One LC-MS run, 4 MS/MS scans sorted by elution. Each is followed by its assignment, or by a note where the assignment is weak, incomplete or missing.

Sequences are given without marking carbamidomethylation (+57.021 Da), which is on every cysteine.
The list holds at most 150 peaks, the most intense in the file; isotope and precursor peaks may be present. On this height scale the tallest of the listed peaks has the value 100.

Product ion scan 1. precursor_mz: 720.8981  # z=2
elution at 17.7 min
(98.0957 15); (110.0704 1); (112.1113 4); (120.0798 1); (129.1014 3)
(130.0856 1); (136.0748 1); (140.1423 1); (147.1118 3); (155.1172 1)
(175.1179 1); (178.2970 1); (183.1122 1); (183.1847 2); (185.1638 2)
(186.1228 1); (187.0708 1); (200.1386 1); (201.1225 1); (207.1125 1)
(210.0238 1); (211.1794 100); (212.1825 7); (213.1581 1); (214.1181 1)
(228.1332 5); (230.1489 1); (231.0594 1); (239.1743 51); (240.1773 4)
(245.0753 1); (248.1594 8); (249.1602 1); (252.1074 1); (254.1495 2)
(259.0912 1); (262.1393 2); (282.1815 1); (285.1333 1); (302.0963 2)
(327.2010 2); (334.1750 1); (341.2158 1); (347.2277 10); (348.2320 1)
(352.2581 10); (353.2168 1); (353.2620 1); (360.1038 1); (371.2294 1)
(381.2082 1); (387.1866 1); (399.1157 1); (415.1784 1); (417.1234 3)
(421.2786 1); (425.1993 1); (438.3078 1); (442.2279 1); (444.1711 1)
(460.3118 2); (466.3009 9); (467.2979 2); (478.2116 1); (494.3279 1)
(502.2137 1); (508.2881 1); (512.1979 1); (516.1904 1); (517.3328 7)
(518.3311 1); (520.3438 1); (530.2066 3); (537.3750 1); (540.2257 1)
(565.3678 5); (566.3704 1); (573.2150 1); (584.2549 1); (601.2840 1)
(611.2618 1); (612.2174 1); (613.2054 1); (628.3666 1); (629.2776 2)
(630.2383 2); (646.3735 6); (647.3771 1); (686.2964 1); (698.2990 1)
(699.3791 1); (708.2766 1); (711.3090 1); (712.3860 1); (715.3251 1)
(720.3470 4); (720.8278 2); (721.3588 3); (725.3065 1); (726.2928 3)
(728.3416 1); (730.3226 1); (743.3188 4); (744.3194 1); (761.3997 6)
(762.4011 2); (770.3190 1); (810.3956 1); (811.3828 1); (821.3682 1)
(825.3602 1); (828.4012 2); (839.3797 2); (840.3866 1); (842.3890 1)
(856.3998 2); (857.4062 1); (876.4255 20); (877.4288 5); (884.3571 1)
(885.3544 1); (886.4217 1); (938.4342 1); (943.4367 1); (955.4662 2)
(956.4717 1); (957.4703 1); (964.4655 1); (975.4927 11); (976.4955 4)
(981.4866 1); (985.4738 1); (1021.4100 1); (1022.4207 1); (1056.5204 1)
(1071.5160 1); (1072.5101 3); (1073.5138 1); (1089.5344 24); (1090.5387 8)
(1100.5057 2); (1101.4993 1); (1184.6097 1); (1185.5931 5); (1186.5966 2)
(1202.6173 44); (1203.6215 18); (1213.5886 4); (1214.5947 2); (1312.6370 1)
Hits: {"[Delta:H(2)C(2)]-LVLNVDDEGIVTK": 0.70}
Fragment annotation: a1 (112.1113), y1-18 (129.1014), y1-17 (130.0856), y1 (147.1118), int(VT-18) (183.1122), int(VL-28) (185.1638), int(NV-28) (186.1228), int(EG) (187.0708), int(LN-28) (200.1386), int(VT) (201.1225), a2 (211.1794), a2 isotope (212.1825), int(VL) (213.1581), int(NV) (214.1181), int(LN) (228.1332), y2-18 (230.1489), int(DD) (231.0594), b2 (239.1743), b2 isotope (240.1773), int(DE) (245.0753), y2 (248.1594), y2 isotope (249.1602), int(DEG) (302.0963), int(VLN) (327.2010), y3 (347.2277), y3 isotope (348.2320), b3 (352.2581), b3 isotope (353.2620), int(DDE) (360.1038), int(GIVT) (371.2294), y7^2+ (381.2082), int(DEGI) (415.1784), int(DDEG) (417.1234), a4 (438.3078), int(LNVD) (442.2279), int(NVDD) (444.1711), y4 (460.3118), b4 (466.3009), y5 (517.3328), y5 isotope (518.3311), a5 (537.3750), b5 (565.3678), b5 isotope (566.3704), y6-18 (628.3666), y6 (646.3735), y6 isotope (647.3771), parent-17^2+ (712.3860), y7 (761.3997), y7 isotope (762.4011), y8 (876.4255), y8 isotope (877.4288), b9-17 (964.4655), y9 (975.4927), y9 isotope (976.4955), b9 (981.4866), y10-18 (1071.5160), y10-17 (1072.5101), y10-17 isotope (1073.5138), y10 (1089.5344), y10 isotope (1090.5387), y11-18 (1184.6097), y11-17 (1185.5931), y11-17 isotope (1186.5966), y11 (1202.6173), y11 isotope (1203.6215)

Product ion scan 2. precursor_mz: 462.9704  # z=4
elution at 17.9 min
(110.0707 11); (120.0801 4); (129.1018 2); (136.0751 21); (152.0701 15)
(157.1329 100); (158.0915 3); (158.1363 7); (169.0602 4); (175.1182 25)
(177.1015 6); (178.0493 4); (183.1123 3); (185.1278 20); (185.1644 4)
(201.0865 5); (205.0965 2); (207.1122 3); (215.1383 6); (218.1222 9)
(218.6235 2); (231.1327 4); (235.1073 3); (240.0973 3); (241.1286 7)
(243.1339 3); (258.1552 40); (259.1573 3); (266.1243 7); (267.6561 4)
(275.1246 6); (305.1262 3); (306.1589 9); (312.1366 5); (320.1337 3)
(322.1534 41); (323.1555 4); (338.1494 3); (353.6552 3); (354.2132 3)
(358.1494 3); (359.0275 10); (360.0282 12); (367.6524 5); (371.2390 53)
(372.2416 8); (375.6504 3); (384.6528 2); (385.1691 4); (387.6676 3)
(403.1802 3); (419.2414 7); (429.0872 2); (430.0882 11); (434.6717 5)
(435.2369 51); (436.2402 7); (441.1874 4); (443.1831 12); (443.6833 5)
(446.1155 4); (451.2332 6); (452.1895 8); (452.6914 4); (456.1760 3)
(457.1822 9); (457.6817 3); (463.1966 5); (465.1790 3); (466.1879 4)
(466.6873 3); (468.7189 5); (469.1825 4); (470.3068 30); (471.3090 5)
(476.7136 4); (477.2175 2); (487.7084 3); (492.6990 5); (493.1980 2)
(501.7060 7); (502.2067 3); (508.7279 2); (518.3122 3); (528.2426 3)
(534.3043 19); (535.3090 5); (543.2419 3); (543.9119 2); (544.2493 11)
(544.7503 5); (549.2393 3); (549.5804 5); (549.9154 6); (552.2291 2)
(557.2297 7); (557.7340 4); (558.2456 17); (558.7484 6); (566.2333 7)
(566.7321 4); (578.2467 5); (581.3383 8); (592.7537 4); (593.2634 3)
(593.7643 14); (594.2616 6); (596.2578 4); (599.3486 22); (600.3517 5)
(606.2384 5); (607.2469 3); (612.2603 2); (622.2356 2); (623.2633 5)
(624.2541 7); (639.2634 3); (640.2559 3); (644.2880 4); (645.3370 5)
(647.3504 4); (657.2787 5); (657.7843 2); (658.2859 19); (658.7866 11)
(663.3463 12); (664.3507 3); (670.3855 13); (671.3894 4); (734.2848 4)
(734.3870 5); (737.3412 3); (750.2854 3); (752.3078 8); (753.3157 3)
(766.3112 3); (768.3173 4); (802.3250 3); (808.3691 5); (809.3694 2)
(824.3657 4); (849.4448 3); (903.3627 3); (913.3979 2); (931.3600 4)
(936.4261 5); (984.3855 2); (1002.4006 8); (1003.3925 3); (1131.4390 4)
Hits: no reliable match

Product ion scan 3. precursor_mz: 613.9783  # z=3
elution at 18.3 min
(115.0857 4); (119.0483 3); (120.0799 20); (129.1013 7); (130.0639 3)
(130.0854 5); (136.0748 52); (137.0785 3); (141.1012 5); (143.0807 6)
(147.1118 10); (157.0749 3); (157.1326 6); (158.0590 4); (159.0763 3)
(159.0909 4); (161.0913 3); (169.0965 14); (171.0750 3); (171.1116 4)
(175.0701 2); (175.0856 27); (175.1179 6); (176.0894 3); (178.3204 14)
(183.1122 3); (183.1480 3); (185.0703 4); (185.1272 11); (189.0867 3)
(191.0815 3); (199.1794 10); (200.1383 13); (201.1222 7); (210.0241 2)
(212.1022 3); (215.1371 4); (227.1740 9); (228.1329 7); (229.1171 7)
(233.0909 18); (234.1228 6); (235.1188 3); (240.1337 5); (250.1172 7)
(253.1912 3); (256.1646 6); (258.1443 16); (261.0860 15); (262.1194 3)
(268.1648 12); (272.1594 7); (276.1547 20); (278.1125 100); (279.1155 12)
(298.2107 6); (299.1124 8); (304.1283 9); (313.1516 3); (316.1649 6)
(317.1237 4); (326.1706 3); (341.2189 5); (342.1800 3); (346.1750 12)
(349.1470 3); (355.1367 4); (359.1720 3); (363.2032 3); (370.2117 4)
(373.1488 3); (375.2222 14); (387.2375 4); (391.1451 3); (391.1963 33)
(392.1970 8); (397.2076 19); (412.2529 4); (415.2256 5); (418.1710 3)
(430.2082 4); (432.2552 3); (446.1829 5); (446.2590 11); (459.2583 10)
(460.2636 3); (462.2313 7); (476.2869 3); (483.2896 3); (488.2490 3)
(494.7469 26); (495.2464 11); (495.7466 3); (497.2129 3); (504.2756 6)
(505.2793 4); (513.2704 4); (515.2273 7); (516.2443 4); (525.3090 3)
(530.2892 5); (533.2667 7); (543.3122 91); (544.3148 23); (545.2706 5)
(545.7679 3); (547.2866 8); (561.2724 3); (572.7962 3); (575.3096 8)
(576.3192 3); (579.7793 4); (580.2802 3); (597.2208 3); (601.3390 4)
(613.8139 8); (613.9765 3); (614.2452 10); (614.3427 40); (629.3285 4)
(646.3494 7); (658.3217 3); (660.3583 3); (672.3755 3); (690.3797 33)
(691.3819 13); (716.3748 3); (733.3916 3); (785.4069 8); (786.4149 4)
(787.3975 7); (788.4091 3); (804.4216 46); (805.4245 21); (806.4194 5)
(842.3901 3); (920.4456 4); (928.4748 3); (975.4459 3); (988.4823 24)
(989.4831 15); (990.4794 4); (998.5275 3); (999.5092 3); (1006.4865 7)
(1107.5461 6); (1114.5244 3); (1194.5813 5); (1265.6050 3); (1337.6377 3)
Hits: {"YNIIAASTW[Oxidation]NFPAVEK": 0.90}
Mods: oxidation on W9; Chemical formula: C86H126N20O25; Calculated mass: 1838.9203 Da; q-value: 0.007
Fragment annotation: int(AA-28) (115.0857), immonium F (120.0799), y1-18 (129.1013), y1-17 (130.0854), immonium Y (136.0748), immonium Y isotope (137.0785), int(PA-28) (141.1012), int(AA) (143.0807), y1 (147.1118), int(IA-28) (157.1326), int(AS) (159.0763), immonium W (159.0909), int(ST-28) (161.0913), int(PA) (169.0965), int(ST-18) (171.0750), int(AV) (171.1116), int(IA) (185.1272), int(ST) (189.0867), int(II-28) (199.1794), int(NI-28) (200.1383), int(VE-28) (201.1222), int(II) (227.1740), int(NI) (228.1329), int(VE) (229.1171), int(NF-28) (234.1228), a2 (250.1172), int(IAA) (256.1646), y2-18 (258.1443), b2-17 (261.0860), int(NF) (262.1194), int(PAV) (268.1648), y5^2+ (272.1594), y2 (276.1547), b2 (278.1125), b2 isotope (279.1155), int(IIA) (298.2107), int(TW[Oxidation]) (304.1283), int(FPA) (316.1649), int(W[Oxidation]N) (317.1237), int(NII) (341.2189), int(NFP) (359.1720), a3 (363.2032), y3 (375.2222), b3 (391.1963), b3 isotope (392.1970), int(PAVE) (397.2076), int(NIIA) (412.2529), int(TW[Oxidation]N) (418.1710), int(NFPA) (430.2082), y4 (446.2590), a4 (476.2869), y8-18^2+ (494.7469), y8-18^2+ isotope (495.2464), y8-18^2+ 2nd isotope (495.7466), b4 (504.2756), b4 isotope (505.2793), y5 (543.3122), y5 isotope (544.3148), y9-18^2+ (545.2706), y9-18^2+ isotope (545.7679), parent^3+ (613.9765), b6-17 (629.3285), b6 (646.3494), y6-18 (672.3755), y6 (690.3797), y6 isotope (691.3819), b7 (733.3916), y7-17 (787.3975), y7 (804.4216), y7 isotope (805.4245), y8-18 (988.4823), y8-18 isotope (989.4831), y8-18 2nd isotope (990.4794), y8 (1006.4865), y9 (1107.5461), y10 (1194.5813), y11 (1265.6050)

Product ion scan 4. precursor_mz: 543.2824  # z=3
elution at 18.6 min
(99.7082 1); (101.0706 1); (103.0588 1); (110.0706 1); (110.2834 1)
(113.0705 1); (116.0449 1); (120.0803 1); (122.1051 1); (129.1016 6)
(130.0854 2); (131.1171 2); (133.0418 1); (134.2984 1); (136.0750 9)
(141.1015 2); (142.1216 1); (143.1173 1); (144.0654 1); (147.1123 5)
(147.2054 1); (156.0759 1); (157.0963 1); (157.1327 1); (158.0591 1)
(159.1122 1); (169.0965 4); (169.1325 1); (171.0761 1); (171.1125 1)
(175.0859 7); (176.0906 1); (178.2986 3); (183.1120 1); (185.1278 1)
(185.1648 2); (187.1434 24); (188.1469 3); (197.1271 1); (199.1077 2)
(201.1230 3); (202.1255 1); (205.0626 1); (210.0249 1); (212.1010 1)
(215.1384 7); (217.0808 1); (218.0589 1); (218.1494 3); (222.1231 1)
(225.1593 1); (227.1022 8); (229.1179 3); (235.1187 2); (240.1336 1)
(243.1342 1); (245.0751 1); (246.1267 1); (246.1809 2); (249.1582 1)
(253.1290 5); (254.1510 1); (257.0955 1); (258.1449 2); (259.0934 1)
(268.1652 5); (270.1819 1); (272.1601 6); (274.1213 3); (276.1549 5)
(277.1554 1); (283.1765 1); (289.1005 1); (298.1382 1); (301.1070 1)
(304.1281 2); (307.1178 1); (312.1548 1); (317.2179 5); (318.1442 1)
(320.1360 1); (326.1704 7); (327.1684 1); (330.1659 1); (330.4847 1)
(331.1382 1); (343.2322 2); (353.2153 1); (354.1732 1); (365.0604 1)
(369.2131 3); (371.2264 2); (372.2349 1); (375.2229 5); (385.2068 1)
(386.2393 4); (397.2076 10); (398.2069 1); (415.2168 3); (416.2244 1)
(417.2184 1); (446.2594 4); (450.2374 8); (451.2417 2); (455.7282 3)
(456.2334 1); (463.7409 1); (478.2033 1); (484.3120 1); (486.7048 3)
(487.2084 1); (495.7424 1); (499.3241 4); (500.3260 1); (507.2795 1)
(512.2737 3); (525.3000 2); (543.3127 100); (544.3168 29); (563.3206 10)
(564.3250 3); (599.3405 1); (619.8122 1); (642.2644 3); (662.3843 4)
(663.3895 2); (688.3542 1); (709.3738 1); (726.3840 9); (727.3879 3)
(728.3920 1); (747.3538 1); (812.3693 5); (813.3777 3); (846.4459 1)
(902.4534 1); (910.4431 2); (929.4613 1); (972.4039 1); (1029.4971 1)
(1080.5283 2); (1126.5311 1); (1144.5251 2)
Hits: {"TLGVIDTW[Oxidation]YLGM[Oxidation]VK": 0.75}
Fragment annotation: y1-18 (129.1016), y1-17 (130.0854), immonium Y (136.0750), y1 (147.1123), a2 (187.1434), a2 isotope (188.1469), b2-18 (197.1271), b2 (215.1384), y2 (246.1809), b3-18 (254.1510), int(LGV) (270.1819), b3 (272.1601), int(IDT-18) (312.1548), int(IDT) (330.1659), a4 (343.2322), b4-18 (353.2153), b4 (371.2264), int(GVID) (385.2068), y4-64 (386.2393), int(LGM[Oxidation]V) (417.2184), y4 (450.2374), y4 isotope (451.2417), b5 (484.3120), y5-64 (499.3241), y5-64 isotope (500.3260), y5 (563.3206), y5 isotope (564.3250), b6 (599.3405), y6-64 (662.3843), y6-64 isotope (663.3895), y6 (726.3840), y6 isotope (727.3879), y6 2nd isotope (728.3920), b8 (902.4534), y8 (1029.4971), y9-64 (1080.5283), y9-18 (1126.5311), y9 (1144.5251)

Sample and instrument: Species sampled: Methanococcus maripaludis. Sample conditions: material: Strep-Tactin affinity-purified protein complexes. Proteolysis: trypsin. The instrument used was Orbitrap Fusion Lumos.